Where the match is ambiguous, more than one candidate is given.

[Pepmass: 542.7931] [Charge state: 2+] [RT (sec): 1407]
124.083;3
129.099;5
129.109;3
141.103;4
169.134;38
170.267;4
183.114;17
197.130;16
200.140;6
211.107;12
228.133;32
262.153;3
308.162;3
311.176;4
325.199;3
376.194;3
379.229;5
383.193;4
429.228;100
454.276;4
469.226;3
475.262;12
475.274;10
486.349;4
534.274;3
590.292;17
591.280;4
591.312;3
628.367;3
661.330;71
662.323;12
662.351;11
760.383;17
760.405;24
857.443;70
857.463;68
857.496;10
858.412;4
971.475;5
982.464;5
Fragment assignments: 262.15 is y2; 376.19 is y3; 475.26 is y4; 590.29 is y5; 661.33 is y6; 760.41 is y7; 857.44 is y8; 429.23 is y8^2+; 971.48 is y9; 228.13 is b2; 325.20 is b3; 211.11 is b2-NH3; 308.16 is b3-NH3; 200.14 is a2; 534.27 is parent-NH3^2+; 169.13 is internal-PV-CO; 197.13 is internal-PV; 311.18 is internal-NPV; 383.19 is internal-PVAD; 662.32 is y6 isotope
Top candidate: INPVADVNSR (firm)
Formula: C45H77N15O16 | Calculated mass: 1083.5673 Da | Precursor mass error: +4.0 ppm | Intensity explained: 70% | Bonds covered: 8 of 9 | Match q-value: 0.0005 | Observed mass: 1083.572 Da

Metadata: The biological source of the sample is Vitis vinifera. Conditions of this sample: material: leaf apoplastic fluid; extract: apoplastic proteins, methanol/ammonium acetate precipitated, in-gel trypsin digest. Peptides were produced with trypsin as the protease. Run on TripleTOF 6600.